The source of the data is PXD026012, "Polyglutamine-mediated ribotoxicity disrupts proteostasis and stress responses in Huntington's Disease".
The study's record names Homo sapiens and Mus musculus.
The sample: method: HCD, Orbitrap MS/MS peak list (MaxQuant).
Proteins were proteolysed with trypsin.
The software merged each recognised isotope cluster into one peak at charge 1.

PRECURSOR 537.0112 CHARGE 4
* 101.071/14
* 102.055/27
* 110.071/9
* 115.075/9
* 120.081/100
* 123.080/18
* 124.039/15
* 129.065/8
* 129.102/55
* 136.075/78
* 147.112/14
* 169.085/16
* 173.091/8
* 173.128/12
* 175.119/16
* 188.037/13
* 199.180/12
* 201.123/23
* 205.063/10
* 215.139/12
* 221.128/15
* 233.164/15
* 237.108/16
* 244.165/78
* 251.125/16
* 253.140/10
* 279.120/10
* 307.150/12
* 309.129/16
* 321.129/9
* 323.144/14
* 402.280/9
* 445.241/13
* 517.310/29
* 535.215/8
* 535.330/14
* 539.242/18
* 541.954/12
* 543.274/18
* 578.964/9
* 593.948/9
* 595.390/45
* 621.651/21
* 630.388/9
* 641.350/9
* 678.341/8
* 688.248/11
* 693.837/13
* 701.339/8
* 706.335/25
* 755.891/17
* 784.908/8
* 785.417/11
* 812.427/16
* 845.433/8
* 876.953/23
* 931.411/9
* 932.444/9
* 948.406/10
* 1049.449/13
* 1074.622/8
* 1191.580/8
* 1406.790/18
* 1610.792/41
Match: KIGDEYFTFITDC[Carbamidomethyl]K[Crotonyl]DPK
Match probability: 40%
Other possibilities: none of these [60%]
Neutral mass: 2144.016 Da
Fragment ions:
| m/z | ion |
|---|---|
| 102.055 | Imm-E |
| 120.081 | Imm-F |
| 129.102 | y1-H2O |
| 136.075 | Imm-Y |
| 147.112 | y1 |
| 244.165 | y2 |
| 543.274 | b5 |
| 678.341 | a6 |
| 706.335 | b6 |
| 931.411 | y7 |
| 1191.580 | y9 |